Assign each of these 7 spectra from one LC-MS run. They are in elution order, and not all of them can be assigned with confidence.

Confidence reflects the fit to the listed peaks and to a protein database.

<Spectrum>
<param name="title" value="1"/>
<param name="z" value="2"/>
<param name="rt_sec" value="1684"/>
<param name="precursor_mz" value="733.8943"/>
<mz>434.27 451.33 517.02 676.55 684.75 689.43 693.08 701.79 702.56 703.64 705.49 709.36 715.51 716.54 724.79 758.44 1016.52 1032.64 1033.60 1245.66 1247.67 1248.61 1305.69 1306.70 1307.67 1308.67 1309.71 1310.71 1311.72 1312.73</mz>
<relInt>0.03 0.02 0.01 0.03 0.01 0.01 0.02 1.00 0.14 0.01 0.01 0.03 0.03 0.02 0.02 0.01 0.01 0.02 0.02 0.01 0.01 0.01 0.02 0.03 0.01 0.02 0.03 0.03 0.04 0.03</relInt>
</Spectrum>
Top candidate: [+304.2071]-EQM[+15.9949]SGYK[+304.2071] [35%]
Peak identities:
ion	m/z
y1	451.33
b3	709.36

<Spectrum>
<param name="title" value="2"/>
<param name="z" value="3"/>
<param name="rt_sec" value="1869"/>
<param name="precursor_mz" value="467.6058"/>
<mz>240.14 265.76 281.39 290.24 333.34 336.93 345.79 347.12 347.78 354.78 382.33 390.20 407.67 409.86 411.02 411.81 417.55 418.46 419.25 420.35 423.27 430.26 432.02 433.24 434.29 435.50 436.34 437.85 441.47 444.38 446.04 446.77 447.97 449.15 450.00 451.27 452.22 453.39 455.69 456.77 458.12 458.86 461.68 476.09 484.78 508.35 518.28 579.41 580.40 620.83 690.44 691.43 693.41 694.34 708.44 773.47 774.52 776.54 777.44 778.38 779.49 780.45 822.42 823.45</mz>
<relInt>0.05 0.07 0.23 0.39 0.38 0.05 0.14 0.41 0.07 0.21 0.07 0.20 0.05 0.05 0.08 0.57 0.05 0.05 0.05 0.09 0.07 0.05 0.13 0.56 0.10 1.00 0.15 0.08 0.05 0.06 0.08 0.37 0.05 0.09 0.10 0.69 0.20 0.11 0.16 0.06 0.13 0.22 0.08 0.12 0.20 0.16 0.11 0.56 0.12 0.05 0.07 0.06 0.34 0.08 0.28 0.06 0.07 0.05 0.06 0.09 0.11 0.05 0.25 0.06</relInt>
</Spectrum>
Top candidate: [+304.2071]-M[+15.9949]QGALEK[+304.2071] [75%]
Peak identities:
ion	m/z
b4-H2O(2+)	345.79
b4(2+)	354.78
y1-H2O	433.24
y1	451.27
b6(2+)	476.09
y3	693.41
y3+i	694.34
b4	708.44

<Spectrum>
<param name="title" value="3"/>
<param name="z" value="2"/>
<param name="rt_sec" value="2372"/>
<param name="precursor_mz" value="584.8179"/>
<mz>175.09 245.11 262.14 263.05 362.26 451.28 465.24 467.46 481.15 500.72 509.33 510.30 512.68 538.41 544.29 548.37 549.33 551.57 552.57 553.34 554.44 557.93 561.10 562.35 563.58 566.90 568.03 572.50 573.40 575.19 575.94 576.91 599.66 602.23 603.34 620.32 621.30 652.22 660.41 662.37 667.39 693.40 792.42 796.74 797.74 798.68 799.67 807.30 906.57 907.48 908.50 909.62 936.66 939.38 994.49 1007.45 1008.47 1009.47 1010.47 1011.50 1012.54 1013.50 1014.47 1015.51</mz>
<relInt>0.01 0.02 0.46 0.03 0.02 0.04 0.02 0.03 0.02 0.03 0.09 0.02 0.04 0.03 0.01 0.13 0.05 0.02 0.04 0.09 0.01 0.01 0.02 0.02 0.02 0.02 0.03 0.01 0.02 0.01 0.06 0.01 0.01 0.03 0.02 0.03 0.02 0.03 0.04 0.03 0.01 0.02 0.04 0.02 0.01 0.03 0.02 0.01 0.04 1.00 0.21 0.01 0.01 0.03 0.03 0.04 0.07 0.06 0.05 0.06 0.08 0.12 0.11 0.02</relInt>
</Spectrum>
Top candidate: unknown

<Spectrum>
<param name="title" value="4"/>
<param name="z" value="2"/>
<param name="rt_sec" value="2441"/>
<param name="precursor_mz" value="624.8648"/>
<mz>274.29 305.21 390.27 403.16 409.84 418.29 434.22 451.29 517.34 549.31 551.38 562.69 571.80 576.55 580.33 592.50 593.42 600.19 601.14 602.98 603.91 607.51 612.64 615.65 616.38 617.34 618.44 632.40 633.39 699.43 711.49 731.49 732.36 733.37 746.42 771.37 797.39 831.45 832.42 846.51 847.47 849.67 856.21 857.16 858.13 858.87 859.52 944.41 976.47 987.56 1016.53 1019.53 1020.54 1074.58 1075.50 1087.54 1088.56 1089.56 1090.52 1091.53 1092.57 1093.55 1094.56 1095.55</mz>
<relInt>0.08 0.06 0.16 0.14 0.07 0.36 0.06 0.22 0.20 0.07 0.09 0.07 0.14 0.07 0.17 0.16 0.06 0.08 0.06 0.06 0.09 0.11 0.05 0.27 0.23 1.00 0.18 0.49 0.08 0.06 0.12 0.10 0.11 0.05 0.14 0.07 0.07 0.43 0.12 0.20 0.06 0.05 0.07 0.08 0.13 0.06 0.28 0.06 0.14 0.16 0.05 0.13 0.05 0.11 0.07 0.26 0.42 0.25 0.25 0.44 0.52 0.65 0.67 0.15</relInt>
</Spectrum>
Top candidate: [+304.2071]-IVDNLQSR [95%]
Chemical formula: C47[13C]7H94N14[15N]2O17
Calculated mass: 1247.7158 Da
Mass error: -0.6 ppm
Peak identities:
ion	m/z
a1 or y3	390.27
b1	418.29
b2	517.34
y5	617.34
y5+i	618.44
b3	632.40
b3+i	633.39
y6	732.36
y6+i	733.37
b4	746.42
y7	831.45
y7+i	832.42
b5	859.52
b6	987.56
b7	1074.58
b7+i	1075.50

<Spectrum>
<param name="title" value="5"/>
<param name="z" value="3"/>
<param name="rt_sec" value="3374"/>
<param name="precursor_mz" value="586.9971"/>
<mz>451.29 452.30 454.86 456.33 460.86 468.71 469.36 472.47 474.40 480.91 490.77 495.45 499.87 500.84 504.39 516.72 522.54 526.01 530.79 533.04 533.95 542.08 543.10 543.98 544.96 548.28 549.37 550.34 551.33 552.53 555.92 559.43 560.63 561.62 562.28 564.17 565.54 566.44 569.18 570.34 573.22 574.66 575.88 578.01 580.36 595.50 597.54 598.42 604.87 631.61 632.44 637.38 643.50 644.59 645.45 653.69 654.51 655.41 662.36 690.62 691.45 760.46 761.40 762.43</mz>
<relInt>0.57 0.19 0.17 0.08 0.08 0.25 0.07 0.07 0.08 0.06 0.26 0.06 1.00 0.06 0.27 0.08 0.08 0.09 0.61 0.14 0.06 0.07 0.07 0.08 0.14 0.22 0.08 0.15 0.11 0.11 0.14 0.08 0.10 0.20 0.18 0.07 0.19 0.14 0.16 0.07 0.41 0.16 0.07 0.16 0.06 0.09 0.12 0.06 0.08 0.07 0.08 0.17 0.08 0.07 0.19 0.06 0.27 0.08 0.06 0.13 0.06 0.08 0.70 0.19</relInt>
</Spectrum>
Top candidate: [+304.2071]-EDLVPYTGEK[+304.2071] [70%]
Peak identities:
ion	m/z
y1	451.29
y1+i	452.30
y6(2+)	499.87
y2	580.36
y3	637.38
b3	662.36
b4	761.40
b4+i	762.43

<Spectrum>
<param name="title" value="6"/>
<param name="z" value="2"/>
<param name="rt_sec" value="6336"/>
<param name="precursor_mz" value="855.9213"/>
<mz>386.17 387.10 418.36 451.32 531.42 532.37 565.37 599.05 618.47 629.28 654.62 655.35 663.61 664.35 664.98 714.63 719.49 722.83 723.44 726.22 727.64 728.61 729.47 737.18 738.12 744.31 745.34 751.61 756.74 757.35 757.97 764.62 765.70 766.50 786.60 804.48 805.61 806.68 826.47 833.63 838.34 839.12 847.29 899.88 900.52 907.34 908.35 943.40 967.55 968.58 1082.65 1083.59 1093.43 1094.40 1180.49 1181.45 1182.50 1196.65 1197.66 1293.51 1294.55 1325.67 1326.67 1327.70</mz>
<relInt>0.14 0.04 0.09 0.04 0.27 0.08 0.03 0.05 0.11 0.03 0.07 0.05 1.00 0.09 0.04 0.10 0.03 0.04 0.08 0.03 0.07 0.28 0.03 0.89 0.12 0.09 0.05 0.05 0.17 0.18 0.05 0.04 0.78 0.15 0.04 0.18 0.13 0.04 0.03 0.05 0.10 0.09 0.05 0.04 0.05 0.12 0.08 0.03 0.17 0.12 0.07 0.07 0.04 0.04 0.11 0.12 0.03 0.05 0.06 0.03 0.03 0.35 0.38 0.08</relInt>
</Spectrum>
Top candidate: no confident match

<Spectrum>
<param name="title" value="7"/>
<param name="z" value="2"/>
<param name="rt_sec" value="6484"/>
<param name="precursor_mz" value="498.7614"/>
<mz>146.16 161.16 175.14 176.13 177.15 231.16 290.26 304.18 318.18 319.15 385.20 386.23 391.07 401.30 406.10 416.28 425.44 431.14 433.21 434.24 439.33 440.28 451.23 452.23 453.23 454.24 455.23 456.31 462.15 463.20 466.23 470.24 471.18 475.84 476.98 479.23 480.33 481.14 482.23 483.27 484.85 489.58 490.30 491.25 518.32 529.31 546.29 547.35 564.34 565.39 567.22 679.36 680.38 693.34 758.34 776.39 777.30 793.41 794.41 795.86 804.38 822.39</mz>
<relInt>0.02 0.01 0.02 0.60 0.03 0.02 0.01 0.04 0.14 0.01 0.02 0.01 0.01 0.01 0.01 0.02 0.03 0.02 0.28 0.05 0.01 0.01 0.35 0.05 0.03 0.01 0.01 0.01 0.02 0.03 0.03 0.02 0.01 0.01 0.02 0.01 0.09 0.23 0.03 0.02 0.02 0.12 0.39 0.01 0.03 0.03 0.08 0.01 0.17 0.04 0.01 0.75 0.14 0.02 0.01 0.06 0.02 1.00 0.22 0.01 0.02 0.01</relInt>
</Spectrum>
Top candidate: unknown

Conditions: The sample comes from Homo sapiens. Sample conditions: material: retina (macular punch inferior to fovea); mixed in multiplex: post-mortem interval 12 h and 18 h, 7 donors; fraction: high pH fraction 22% acetonitrile. Protein cleavage by trypsin. Spectra were acquired by CID fragmentation; the instrument was Orbitrap Eclipse. Expect fragment mass errors of up to 0.5 m/z.